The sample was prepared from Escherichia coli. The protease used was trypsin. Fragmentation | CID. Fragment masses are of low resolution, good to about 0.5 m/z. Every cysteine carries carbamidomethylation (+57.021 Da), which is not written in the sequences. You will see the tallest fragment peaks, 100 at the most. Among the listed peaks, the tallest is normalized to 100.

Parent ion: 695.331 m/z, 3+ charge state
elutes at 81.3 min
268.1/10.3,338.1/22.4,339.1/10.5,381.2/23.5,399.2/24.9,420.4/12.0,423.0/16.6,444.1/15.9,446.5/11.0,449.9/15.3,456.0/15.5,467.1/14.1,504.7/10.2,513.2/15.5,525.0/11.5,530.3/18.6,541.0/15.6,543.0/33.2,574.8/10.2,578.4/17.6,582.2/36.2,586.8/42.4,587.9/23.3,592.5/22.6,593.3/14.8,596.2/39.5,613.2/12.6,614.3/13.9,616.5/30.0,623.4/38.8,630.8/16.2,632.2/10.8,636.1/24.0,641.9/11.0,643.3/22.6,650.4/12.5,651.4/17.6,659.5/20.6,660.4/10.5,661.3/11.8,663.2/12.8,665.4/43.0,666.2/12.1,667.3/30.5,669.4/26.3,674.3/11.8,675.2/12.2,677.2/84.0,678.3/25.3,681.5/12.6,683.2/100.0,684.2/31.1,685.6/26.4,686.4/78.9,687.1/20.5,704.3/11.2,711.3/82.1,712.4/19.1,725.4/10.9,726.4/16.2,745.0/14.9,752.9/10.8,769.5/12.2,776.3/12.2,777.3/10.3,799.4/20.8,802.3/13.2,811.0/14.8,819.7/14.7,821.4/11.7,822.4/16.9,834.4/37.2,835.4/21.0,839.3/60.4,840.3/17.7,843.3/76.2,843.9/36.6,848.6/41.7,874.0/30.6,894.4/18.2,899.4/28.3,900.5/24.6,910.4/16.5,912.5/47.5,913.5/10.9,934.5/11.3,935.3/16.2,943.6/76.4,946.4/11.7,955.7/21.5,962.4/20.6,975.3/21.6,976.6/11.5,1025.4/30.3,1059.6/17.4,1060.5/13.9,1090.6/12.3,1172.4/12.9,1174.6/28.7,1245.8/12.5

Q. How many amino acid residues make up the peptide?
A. 18 residues.

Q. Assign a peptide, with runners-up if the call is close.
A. VVSLPSTDIFDAQDEEYR [firm]

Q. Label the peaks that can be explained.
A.
y2	338.1
b4-H2O	381.2
b4	399.2
b10(2+)	530.3
y9(2+)	586.8
y4	596.2
b12(2+)	623.4
y10(2+)	643.3
y5	711.3
y5 13C	712.4
b14(2+)	745.0
b8	799.4
y6-NH3	822.4
y6	839.3
y6 13C	840.3
y14(2+)	843.3
b16(2+)	874.0
y7	910.4
b9	912.5
b9 13C	913.5
y16(2+)	943.6
y8	1025.4
b10	1059.6
b10 13C	1060.5
y9	1172.4
b11	1174.6

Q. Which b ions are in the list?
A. b4, b8, b9, b10, b11, b12, b14 and b16.

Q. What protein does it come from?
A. Transketolase 2 (tktB, P33570), residues 579 to 596.